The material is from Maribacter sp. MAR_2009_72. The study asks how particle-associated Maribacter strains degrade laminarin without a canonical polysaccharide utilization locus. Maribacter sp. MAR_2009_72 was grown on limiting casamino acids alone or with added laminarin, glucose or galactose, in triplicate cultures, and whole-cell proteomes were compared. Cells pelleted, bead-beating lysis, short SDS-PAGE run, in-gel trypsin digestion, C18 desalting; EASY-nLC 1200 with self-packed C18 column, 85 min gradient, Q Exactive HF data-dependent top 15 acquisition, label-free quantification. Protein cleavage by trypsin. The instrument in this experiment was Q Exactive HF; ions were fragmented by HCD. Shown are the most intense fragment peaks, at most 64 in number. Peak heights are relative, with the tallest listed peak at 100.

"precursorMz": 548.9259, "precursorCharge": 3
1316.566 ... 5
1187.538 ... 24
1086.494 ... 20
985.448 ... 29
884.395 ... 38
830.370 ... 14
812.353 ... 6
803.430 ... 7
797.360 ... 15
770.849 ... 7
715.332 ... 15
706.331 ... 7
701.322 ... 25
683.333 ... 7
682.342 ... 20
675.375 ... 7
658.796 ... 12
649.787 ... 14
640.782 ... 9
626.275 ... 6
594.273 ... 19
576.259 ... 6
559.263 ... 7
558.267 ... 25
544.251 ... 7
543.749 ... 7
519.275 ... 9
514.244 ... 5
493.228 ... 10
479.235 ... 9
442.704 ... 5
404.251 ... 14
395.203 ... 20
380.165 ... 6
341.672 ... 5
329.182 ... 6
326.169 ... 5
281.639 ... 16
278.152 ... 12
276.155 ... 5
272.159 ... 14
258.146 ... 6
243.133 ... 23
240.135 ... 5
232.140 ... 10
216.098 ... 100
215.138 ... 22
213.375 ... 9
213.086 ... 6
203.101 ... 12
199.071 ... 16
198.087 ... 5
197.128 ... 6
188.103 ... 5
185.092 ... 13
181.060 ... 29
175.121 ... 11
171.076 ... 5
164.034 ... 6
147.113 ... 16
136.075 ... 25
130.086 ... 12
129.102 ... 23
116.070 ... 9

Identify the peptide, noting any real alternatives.
SQIETTTSDYDKEK
Confidence in the match: almost certain

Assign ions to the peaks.
147.113 y1 +K | 276.155 y2 +E | 404.251 y3 +K | 519.275 y4 +D | 682.342 y5 +Y | 341.672 y5^2+ | 797.360 y6 +D | 884.395 y7 +S | 442.704 y7^2+ | 985.448 y8 +T | 493.228 y8^2+ | 1086.494 y9 +T | 543.749 y9^2+ | 1187.538 y10 +T | 594.273 y10^2+ | 1316.566 y11 +E | 658.796 y11^2+ | 715.332 y12^2+ +I | 216.098 b2 +SQ | 329.182 b3 +I | 559.263 b5 +ET | 129.102 y1-18 | 130.086 y1-17 | 258.146 y2-18 | 649.787 y11-18^2+ | 706.331 y12-18^2+ | 770.849 y13-17^2+ | 198.087 b2-18 | 199.071 b2-17 | 188.103 a2 | 185.092 internal TT-18 | 203.101 internal TT | 215.138 internal IE-28 | 243.133 internal IE | 136.075 Y immonium | 544.251 y9^2+ 13C